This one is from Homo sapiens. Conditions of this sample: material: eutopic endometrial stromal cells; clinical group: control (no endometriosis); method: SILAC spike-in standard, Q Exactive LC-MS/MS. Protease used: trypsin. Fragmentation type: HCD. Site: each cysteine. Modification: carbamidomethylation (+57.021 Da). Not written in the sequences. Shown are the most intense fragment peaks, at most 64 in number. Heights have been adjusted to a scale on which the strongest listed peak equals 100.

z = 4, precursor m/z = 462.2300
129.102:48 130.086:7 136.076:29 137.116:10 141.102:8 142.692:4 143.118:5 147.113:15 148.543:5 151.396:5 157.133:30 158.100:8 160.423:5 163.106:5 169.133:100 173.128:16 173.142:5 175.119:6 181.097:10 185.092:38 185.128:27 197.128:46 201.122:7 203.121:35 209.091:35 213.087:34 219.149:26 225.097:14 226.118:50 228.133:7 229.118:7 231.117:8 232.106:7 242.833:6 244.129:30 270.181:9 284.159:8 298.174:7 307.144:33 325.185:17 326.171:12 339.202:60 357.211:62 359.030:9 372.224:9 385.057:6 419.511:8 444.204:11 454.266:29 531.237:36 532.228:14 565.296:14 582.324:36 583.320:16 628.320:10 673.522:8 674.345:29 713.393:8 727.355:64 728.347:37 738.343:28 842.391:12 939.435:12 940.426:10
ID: DKLPQPVQ[Deamidated]PDPVSHCK
Reliability: low
Other possibilities: DKLPQPVQPDPVSHCK selected as M+1 (very low)
From protein: Integrin beta-1 (ITGB1, P05556)
Peak identities (top candidate):
129.102 48 y1-H2O+
130.086 7 y1-NH3+
136.076 29 ?
137.116 10 ?
141.102 8 ?
142.692 4 ?
143.118 5 ?
147.113 15 y1+
148.543 5 ?
151.396 5 ?
157.133 30 ?
158.100 8 ?
160.423 5 ?
163.106 5 ?
169.133 100 ?
173.128 16 ?
173.142 5 ?
175.119 6 ?
181.097 10 ?
185.092 38 ?
185.128 27 ?
197.128 46 ?
201.122 7 ?
203.121 35 ?
209.091 35 ?
213.087 34 ?
219.149 26 ?
225.097 14 ?
226.118 50 b2-H2O+
228.133 7 ?
229.118 7 ?
231.117 8 ?
232.106 7 ?
242.833 6 ?
244.129 30 b2+
270.181 9 ?
284.159 8 internal-PVS
298.174 7 ?
307.144 33 y2+
325.185 17 internal-QPV
326.171 12 internal-PVQ[Deamidated]
339.202 60 b3-H2O+
357.211 62 b3+
359.030 9 ?
372.224 9 ?
385.057 6 ?
419.511 8 ?
444.204 11 y3+
454.266 29 b4+
531.237 36 y4+
532.228 14 ?
565.296 14 b5-NH3+
582.324 36 b5+
583.320 16 ?
628.320 10 ?
673.522 8 ?
674.345 29 ?
713.393 8 ?
727.355 64 y6+
728.347 37 ?
738.343 28 ?
842.391 12 ?
939.435 12 y8+
940.426 10 ?